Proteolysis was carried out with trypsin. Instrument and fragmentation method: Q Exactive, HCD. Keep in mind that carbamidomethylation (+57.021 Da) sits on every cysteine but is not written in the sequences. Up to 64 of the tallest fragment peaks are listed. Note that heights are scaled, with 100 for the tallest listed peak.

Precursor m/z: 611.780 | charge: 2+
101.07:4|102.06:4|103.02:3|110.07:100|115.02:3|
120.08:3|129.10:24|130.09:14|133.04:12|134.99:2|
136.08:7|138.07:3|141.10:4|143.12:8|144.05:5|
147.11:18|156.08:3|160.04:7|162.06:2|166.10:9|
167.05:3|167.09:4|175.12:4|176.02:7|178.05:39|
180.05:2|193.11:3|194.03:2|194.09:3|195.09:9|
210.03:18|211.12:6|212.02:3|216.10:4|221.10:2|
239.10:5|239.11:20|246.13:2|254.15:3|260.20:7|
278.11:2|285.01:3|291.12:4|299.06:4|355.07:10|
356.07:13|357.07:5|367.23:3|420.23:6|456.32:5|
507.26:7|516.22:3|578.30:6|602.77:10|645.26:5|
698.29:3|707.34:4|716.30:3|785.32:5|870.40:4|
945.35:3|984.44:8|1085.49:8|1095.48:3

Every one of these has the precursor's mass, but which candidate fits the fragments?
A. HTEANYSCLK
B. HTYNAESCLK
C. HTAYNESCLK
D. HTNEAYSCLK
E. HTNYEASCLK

E fits best. Matched b and y ions stand at 8 for A, 10 for B, 8 for C, 9 for D and 13 for E.

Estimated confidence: near certain
Peak identities: imm. E = 102.06, imm. H = 110.07, y1-H2O = 129.10, y1-NH3 = 130.09, imm. C(cam) = 133.04, imm. Y = 136.08, y1 = 147.11, a2 = 211.12, int TN = 216.10, b2-H2O = 221.10, b2 = 239.11, y2 = 260.20, int NY = 278.11, y3 = 420.23, y4 = 507.26, b4 = 516.22, y5 = 578.30, prec-H2O^2 = 602.77, b5 = 645.26, b6-H2O = 698.29, y6 = 707.34, b6 = 716.30, b7-H2O = 785.32, y7 = 870.40, b8-H2O = 945.35, y8 = 984.44, y9 = 1085.49